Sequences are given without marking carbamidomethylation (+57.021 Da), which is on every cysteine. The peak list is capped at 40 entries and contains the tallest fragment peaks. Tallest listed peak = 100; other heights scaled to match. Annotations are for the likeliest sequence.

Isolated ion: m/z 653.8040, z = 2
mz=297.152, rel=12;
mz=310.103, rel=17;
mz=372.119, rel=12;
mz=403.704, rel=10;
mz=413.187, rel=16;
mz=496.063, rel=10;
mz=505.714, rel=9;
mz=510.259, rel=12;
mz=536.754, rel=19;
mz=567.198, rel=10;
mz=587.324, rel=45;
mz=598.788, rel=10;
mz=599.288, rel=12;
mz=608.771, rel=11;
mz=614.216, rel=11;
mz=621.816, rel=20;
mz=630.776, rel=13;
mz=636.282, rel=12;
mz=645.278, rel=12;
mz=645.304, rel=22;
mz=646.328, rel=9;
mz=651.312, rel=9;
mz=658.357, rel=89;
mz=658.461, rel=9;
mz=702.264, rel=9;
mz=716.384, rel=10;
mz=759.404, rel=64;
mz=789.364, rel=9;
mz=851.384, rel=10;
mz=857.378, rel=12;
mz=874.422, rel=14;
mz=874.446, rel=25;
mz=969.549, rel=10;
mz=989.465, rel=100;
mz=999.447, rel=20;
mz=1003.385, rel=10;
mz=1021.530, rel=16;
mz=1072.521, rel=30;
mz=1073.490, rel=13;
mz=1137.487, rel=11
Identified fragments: 989.465 [y9]; 658.357 [y6]; 759.404 [y7]; 587.324 [y5]; 874.446 [y8]; 645.304 [parent-NH3++]; 702.264 [b7-H2O]
Possible sequences:
* GIM[Oxidation]DDTAANNIR - 90%
PTMs: oxidation on M3
Calculated mass: 1305.5983 Da
Error: -3.7 ppm
Share of listed intensity explained: 46%

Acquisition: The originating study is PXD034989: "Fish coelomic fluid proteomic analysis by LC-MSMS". The proteins had been digested by trypsin. The instrument used was timsTOF Pro.